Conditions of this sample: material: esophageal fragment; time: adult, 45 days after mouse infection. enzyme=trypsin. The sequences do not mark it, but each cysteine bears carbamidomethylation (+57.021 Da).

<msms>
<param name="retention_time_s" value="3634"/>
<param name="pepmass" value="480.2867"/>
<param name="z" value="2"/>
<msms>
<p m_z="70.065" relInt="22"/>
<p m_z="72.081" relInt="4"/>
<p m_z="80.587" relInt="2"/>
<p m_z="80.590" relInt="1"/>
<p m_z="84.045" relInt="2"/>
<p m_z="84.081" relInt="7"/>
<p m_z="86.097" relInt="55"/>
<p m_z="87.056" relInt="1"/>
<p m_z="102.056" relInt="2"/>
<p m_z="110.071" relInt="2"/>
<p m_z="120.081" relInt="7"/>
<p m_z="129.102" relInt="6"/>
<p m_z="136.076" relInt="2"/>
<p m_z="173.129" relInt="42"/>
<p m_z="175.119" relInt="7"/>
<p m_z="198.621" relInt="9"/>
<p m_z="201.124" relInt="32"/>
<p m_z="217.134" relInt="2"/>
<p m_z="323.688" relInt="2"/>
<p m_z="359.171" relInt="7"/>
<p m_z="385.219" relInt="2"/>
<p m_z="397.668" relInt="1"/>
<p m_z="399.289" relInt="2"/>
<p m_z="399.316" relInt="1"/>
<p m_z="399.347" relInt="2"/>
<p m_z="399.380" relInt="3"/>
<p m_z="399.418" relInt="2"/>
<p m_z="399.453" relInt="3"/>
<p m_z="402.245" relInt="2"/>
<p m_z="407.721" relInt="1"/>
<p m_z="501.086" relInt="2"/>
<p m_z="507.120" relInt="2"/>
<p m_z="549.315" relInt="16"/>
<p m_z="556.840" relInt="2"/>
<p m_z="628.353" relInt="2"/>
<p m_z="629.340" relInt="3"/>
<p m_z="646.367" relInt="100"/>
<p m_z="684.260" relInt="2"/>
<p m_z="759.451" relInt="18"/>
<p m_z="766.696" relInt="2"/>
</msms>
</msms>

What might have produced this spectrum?
1. SLLPFNIR - 99%

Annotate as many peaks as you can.
70.065 immonium P, 86.097 immonium L/I, 87.056 immonium N, 120.081 immonium F, 173.129 a2+, 175.119 y1+, 201.124 b2+, 323.688 y5++, 359.171 internal PFN, 385.219 y3-NH3+, 402.245 y3+, 549.315 y4+, 629.340 y5-NH3+, 646.367 y5+, 759.451 y6+

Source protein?
Peroxidase (A0A5K4F4L5), residues 954 to 961.

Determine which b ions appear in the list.
b2.

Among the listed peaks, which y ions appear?
y1, y3, y4, y5 and y6.

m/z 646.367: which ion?
The peak at m/z 646.367 belongs to y5+, i.e. the last 5 residues (PFNIR), charge 1+.